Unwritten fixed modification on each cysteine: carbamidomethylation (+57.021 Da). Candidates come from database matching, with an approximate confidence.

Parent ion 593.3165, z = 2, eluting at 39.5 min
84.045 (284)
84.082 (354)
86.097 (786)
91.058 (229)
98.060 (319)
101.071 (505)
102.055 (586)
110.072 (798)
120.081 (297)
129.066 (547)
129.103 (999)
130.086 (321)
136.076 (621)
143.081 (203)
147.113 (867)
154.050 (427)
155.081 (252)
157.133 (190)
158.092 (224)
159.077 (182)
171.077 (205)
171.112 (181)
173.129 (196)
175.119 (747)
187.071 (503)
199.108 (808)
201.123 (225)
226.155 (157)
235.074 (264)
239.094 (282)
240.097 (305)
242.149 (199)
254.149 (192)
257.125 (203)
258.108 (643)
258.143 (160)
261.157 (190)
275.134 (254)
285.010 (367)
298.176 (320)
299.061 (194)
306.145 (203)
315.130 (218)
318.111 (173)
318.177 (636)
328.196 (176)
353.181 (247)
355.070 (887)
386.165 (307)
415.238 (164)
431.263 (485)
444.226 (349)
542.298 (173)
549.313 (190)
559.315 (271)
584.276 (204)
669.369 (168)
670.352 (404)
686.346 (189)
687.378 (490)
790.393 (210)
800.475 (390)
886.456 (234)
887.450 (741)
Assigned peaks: y1+ +K at 147.113; y2+ +N at 261.157; y3+ +G at 318.177; y4+ +L at 431.263; y5+ +Q at 559.315; y6+ +Q at 687.378; y7+ +I at 800.475; b2+ +AG at 129.066; b3+ +E at 258.108; b4+ +Q at 386.165; y1-H2O+ at 129.103; y1-NH3+ at 130.086; y5-NH3+ at 542.298; y6-NH3+ at 670.352; b3-H2O+ at 240.097; a2+ at 101.071; internal GEQ at 315.130; imm(E-H2O) at 84.045; imm(K-NH3) at 84.082; imm(L/I) at 86.097; imm(E) at 102.055
Possible sequences:
1. AGEQIQQLGNK | near certain, 99%
Intensity explained: 42% | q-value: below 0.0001 | Species: Caenorhabditis elegans | Observed mass: 1184.618 Da

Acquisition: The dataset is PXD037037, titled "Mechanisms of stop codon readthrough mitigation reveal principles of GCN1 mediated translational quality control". Organisms in this study: Caenorhabditis elegans and Homo sapiens. The peptides result from digestion with trypsin. Setup: Q Exactive HF, HCD.